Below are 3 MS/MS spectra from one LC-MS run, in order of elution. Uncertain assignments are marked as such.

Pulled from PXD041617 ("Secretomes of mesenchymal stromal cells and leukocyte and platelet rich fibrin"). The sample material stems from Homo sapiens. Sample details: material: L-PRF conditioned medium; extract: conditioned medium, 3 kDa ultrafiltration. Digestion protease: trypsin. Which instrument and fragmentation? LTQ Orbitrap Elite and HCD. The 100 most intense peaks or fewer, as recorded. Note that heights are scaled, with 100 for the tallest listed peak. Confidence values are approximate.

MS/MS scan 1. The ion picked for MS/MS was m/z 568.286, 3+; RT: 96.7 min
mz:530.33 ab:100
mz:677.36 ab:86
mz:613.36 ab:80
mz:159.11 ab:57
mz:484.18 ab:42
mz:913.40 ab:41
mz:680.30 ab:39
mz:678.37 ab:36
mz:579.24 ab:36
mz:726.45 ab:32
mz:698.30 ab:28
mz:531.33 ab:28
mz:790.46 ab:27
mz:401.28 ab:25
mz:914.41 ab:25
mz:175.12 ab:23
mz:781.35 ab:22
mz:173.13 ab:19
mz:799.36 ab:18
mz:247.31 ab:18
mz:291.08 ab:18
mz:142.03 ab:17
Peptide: [Carbamidomethyl]-DSHSLTTNIM[Oxidation]EILR
Confidence: 0.45
Next best: DSH[Carbamidomethyl]SLTTNIM[Oxidation]EILR [0.25]; anything else [0.30]
Same sequence; the site is what is uncertain.
Annotation for the leading candidate: 175.12 = y1, 401.28 = y3, 530.33 = y4, 677.36 = y5, 790.46 = y6, 484.18 = b4, 698.30 = b6, 799.36 = b7, 913.40 = b8, 613.36 = y5-CH4SO, 726.45 = y6-CH4SO, 579.24 = b5-H2O, 680.30 = b6-H2O, 781.35 = b7-H2O, 531.33 = y4 iso1, 678.37 = y5 iso1, 914.41 = b8 iso1

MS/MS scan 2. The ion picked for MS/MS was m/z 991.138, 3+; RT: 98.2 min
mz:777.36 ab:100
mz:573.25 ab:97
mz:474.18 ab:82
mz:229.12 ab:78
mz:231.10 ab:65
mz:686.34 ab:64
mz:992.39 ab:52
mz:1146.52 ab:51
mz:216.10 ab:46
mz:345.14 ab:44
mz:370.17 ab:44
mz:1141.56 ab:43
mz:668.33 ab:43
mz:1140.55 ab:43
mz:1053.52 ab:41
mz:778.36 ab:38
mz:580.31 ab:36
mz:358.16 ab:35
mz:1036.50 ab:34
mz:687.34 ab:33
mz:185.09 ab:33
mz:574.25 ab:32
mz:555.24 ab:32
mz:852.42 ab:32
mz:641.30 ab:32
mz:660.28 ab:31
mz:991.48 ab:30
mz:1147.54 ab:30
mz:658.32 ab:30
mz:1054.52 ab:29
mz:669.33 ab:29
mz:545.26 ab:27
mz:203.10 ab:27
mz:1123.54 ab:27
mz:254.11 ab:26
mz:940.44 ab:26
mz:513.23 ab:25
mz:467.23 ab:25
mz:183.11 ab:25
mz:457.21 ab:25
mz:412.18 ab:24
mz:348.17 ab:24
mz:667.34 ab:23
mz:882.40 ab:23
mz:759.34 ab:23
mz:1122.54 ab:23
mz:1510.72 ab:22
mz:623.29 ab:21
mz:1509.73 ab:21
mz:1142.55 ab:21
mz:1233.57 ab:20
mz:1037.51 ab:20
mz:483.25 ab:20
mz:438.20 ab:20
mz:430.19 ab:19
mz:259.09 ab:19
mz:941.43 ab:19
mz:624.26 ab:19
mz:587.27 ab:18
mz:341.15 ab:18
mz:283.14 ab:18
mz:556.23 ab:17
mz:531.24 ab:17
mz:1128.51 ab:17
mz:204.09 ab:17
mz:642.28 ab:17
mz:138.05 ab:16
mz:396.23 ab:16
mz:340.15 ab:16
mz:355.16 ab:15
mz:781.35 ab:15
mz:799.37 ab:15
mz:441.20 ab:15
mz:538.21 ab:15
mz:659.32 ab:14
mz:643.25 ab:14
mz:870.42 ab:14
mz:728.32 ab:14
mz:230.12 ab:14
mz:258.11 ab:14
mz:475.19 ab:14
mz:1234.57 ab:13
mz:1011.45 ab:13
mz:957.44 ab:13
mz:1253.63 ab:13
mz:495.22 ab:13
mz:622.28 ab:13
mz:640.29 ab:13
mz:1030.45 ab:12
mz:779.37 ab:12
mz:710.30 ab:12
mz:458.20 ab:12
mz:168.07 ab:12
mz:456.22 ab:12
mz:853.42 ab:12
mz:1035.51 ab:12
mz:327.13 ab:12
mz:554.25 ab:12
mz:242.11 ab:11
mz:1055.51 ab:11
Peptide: SQEEVLPSSTTPSPGGALSPSGQPSSSATEV
Confidence: 0.90
Annotation: 348.17 = y3, 777.36 = y8, 1146.52 = y12, 1233.57 = y13, 216.10 = b2, 345.14 = b3, 474.18 = b4, 573.25 = b5, 686.34 = b6, 870.42 = b8, 957.44 = b9, 229.12 = y2-H2O, 759.34 = y8-H2O, 1128.51 = y12-H2O, 327.13 = b3-H2O, 555.24 = b5-H2O, 668.33 = b6-H2O, 852.42 = b8-H2O, 545.26 = a5, 242.11 = int(SPG), 283.14 = int(GQP), 340.15 = int(EEV-H2O), 358.16 = int(EEV), 370.17 = int(PSGQ), 430.19 = int(PSSSA), 467.23 = int(PSGQP), 483.25 = int(PGGALS), 531.24 = int(PSSSAT), 554.25 = int(PSGQPS), 230.12 = y2-H2O iso1, 574.25 = b5 iso1, 669.33 = b6-H2O iso1, 687.34 = b6 iso1, 778.36 = y8 iso1, 779.37 = y8 iso2, 853.42 = b8-H2O iso1, 1234.57 = y13 iso1

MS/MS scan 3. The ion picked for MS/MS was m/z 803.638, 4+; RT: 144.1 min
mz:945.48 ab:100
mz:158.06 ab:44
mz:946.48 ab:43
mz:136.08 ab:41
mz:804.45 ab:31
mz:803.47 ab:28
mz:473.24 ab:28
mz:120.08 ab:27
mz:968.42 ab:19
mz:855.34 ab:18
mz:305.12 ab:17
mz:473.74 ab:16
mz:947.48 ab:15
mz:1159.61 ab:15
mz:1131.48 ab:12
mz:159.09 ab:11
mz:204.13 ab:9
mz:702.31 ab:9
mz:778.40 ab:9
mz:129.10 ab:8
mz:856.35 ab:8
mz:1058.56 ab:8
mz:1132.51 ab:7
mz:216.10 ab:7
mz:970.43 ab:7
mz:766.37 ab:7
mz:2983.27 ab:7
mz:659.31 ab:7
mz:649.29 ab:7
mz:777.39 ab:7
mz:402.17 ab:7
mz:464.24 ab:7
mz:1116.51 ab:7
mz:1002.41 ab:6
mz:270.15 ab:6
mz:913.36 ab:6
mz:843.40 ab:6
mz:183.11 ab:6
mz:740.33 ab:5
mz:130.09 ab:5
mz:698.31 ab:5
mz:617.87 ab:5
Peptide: [Carbamyl]-NFPPSQDASGDLYTTSSQLTLPATQC[Carbamidomethyl]LAGK
Confidence: 0.40
Next best: anything else [0.60]
Annotation: 204.13 = y2, 777.39 = y7, 945.48 = y9, 473.24 = y9++, 1058.56 = y10, 1159.61 = y11, 158.06 = b1, 305.12 = b2, 402.17 = b3, 129.10 = y1-H2O, 130.09 = y1-NH3, 659.31 = y6-NH3, 464.24 = y9-H2O++, 216.10 = int(SQ), 120.08 = imm(F), 136.08 = imm(Y), 473.74 = y9++ iso1, 946.48 = y9 iso1